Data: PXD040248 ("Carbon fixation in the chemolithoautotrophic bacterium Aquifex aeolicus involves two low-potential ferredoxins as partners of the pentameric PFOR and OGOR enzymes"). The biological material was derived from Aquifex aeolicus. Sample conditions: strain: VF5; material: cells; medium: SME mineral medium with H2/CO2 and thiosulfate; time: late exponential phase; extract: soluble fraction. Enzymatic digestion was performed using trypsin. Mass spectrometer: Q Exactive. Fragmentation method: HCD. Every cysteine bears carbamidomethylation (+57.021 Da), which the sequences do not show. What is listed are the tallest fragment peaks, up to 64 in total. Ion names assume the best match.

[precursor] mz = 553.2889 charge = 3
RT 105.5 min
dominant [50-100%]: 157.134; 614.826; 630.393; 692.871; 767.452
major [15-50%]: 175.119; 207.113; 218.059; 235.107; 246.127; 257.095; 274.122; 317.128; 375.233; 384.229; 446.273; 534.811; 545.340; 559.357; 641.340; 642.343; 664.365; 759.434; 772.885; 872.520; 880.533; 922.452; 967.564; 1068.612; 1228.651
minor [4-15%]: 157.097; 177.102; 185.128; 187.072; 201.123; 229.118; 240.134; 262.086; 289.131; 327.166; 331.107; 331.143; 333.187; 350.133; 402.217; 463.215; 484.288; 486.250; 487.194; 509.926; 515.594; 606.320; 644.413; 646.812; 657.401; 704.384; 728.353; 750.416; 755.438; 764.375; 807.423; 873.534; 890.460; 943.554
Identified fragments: 175.12 = y1+ +R, 375.23 = y3+ +SL, 446.27 = y4+ +A, 559.36 = y5+ +L, 630.39 = y6+ +A, 767.45 = y7+ +H, 384.23 = y7++, 880.53 = y8+ +I, 967.56 = y9+ +S, 484.29 = y9++, 1068.61 = y10+ +T, 534.81 = y10++, 1228.65 = y11+ +C, 614.83 = y11++, 664.37 = y12++ +V, 692.87 = y13++ +G, 772.89 = y14++ +C, 515.59 = y14+++, 274.12 = b2+ +IC, 331.14 = b3+ +G, 606.32 = y11-NH3++, 764.38 = y14-NH3++, 246.13 = a2+, 157.10 = int. GV, 157.13 = int. AL-CO, 185.13 = int. AL, 201.12 = int. SI, 218.06 = int. CG, 262.09 = int. CT, 317.13 = int. CGV
Best hit: ICGVCTSIHALASLR, 99%
Molecular formula: C69H120N22O21S2
Precursor error: +0.5 ppm
Backbone bonds with an ion: 13 of 14
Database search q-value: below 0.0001
Protein's organism: Aquifex aeolicus
Residues the ladder does not order: S13-L14
Likely co-fragmented peptide: YALDVVLASR (2+), giving 235.11 = b2+, 333.19 = y3+, 463.22 = b4+, 545.34 = y5+, 644.41 = y6+, 759.43 = y7+, 872.52 = y8+, 943.55 = y9+